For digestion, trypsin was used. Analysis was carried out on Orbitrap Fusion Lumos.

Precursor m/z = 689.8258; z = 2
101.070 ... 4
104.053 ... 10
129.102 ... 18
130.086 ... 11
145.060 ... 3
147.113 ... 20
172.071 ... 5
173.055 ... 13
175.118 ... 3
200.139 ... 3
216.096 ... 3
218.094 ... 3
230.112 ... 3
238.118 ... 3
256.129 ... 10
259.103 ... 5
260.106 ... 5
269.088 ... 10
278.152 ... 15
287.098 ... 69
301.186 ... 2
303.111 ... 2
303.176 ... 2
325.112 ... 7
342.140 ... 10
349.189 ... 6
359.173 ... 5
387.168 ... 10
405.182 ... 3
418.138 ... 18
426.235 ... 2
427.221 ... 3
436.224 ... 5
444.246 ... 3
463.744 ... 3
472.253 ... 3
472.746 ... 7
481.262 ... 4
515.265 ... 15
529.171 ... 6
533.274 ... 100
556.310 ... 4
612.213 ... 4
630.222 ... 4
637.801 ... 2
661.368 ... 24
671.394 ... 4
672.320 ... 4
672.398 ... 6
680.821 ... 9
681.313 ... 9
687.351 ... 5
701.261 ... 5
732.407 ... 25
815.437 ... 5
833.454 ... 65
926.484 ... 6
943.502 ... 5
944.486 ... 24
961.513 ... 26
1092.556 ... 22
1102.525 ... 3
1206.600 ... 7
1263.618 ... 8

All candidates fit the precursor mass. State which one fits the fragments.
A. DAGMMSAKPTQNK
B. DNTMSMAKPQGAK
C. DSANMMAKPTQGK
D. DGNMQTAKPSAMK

Option: D; peptide: DGNMQTAKPSAMK. Tally of matched b and y ions: 2 for A, 2 for B, 2 for C and 16 for D.

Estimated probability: 0.99
Ions assigned:
y1: 147.113
y2: 278.152
y3: 349.189
y4: 436.224
y5: 533.274
y6: 661.368
y7: 732.407
y8: 833.454
y9: 961.513
y9++: 481.262
y10: 1092.556
y11: 1206.600
y12: 1263.618
b2: 173.055
b3: 287.098
b4: 418.138
y1-H2O: 129.102
y1-NH3: 130.086
y5-H2O: 515.265
y8-H2O: 815.437
y9-H2O: 943.502
y9-NH3: 944.486
y9-H2O++: 472.253
y9-NH3++: 472.746
b3-H2O: 269.088
b5-NH3: 529.171
b6-NH3: 630.222
b7-NH3: 701.261
a2: 145.060
a3: 259.103
parent-H2O++: 680.821
parent-NH3++: 681.313
internal GN: 172.071
internal AK: 200.139
internal QT: 230.112
internal PSA-H2O: 238.118
internal PSA: 256.129
internal MQ: 260.106
internal TAK: 301.186
internal GNM: 303.111
internal PSAM: 387.168
immonium Q: 101.070
immonium M: 104.053